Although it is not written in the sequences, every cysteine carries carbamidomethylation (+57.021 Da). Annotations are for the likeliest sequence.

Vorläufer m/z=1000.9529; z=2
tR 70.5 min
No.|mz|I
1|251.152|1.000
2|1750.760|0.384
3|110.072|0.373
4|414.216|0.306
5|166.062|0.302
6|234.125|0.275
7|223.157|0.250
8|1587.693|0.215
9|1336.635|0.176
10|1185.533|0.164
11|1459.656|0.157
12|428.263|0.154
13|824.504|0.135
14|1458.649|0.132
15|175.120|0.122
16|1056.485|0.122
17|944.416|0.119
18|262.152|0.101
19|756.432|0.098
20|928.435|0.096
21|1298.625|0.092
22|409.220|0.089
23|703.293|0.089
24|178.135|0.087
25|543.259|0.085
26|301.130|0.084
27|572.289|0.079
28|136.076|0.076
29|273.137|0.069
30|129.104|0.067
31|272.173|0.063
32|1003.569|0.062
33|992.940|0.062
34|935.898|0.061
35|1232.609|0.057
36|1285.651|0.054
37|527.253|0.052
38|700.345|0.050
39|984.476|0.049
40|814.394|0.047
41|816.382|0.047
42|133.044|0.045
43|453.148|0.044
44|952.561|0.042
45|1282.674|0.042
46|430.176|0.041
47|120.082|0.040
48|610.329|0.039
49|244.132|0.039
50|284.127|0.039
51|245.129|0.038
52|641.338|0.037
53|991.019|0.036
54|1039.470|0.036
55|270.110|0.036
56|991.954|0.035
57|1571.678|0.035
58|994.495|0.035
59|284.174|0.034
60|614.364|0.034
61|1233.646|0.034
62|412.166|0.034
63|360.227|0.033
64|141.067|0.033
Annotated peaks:
y1 +R 175.120
y2 +S 262.152
y3 +F 409.220
y4 +Y 572.289
y5 +Q 700.345
y6 +N 814.394
y7 +N 928.435
y8 +Q 1056.485
y9 +E 1185.533
y10 +L 1298.625
y11 +C 1458.649
y12 +E 1587.693
y13 +Y 1750.760
y14(2+) +H 944.416
b2 +LH 251.152
b3 +Y 414.216
b4 +E 543.259
b5 +C 703.293
b6 +L 816.382
y2-NH3 245.129
y8-NH3 1039.470
y14-NH3(2+) 935.898
a2 223.157
precursor-H2O(2+) 991.954
int HY-CO 273.137
int HY 301.130
int HYE-H2O 412.166
int HYE 430.176
int YEC 453.148
Imm-H 110.072
Imm-F 120.082
Imm-C(cam) 133.044
Imm-Y 136.076
y11 13C 1459.656
Candidate sequences:
1) LHYECLEQNNQYFSR (prob. 99%)
Modifications: only the fixed ones
Elemental formula: C87H125N25O28S
Share of listed intensity explained: 68%
Bond coverage: 14 of 14
Species: Candida albicans

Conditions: The specimen is from Candida albicans. Experimental condition: material: isolated mitochondria; extract: FASP trypsin digest. The proteins had been digested by trypsin. Acquisition: HCD on LTQ Orbitrap Elite.